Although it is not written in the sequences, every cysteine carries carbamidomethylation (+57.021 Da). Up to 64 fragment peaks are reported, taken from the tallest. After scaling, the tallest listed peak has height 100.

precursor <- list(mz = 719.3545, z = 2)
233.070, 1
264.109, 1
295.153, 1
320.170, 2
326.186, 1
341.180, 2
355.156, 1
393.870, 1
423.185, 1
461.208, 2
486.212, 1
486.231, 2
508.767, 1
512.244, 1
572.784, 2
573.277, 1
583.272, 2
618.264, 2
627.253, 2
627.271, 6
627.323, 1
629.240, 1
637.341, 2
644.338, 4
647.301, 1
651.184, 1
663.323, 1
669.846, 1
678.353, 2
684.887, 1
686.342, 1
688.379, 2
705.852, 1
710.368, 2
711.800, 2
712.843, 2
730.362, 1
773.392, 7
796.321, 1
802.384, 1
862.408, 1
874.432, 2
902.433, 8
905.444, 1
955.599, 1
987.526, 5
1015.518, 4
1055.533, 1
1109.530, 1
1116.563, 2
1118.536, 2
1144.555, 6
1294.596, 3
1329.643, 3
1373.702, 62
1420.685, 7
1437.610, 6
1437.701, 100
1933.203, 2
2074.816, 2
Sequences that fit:
- YRPNIEEIEM[Oxidation]K (strong)
Modifications: oxidation on M10 | Formula: C62H100N16O21S | Calculated mass: 1436.6970 Da | Error: -1.8 ppm | Protein match: Sushi domain-containing protein (A0A8K9UF70) | Protein positions: 532-542 | Measured neutral mass: 1436.694 Da | Residues the ladder does not order: Y1-R2, P3-E6, M10-K11
Matched peaks:
233.070, 1 n/a
264.109, 1 n/a
295.153, 1 n/a
320.170, 2 b2
326.186, 1 n/a
341.180, 2 n/a
355.156, 1 n/a
393.870, 1 n/a
423.185, 1 y3
461.208, 2 n/a
486.212, 1 n/a
486.231, 2 n/a
508.767, 1 n/a
512.244, 1 n/a
572.784, 2 b9(2+)
573.277, 1 n/a
583.272, 2 n/a
618.264, 2 n/a
627.253, 2 n/a
627.271, 6 n/a
627.323, 1 b5-NH3
629.240, 1 n/a
637.341, 2 n/a
644.338, 4 n/a
647.301, 1 y5-H2O
651.184, 1 n/a
663.323, 1 n/a
669.846, 1 n/a
678.353, 2 n/a
684.887, 1 n/a
686.342, 1 n/a
688.379, 2 n/a
705.852, 1 n/a
710.368, 2 n/a
711.800, 2 n/a
712.843, 2 n/a
730.362, 1 y6-CH4SO
773.392, 7 b6
796.321, 1 n/a
802.384, 1 n/a
862.408, 1 n/a
874.432, 2 n/a
902.433, 8 b7
905.444, 1 n/a
955.599, 1 n/a
987.526, 5 a8
1015.518, 4 b8
1055.533, 1 n/a
1109.530, 1 n/a
1116.563, 2 a9
1118.536, 2 y9
1144.555, 6 b9
1294.596, 3 n/a
1329.643, 3 n/a
1373.702, 62 n/a
1420.685, 7 n/a
1437.610, 6 n/a
1437.701, 100 prec
1933.203, 2 n/a
2074.816, 2 n/a

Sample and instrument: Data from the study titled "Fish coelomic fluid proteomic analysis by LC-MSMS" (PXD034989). Protease used: trypsin. For these measurements the instrument was timsTOF Pro.